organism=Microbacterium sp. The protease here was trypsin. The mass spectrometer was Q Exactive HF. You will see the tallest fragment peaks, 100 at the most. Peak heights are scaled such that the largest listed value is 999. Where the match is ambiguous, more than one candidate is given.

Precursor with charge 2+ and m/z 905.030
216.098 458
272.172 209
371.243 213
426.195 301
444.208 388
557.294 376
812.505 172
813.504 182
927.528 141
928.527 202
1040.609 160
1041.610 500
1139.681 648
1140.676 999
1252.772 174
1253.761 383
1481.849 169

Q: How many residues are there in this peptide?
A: 18 residues in total.

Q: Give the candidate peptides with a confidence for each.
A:
* SGAIDLIVIDSVAALVPR, 0.99

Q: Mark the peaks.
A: y2 at 272.172; y3 at 371.243; y8 at 812.505; y9 at 927.528; y10 at 1040.609; y11 at 1139.681; y12 at 1252.772; b3 at 216.098; b5 at 444.208; b6 at 557.294; b5-18 at 426.195

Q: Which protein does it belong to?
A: Recombinase RecA (recA, A0ACD4B200, Microbacterium maritypicum), residues 136 to 153.

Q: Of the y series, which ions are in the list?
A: y2, y3, y8, y9, y10, y11 and y12.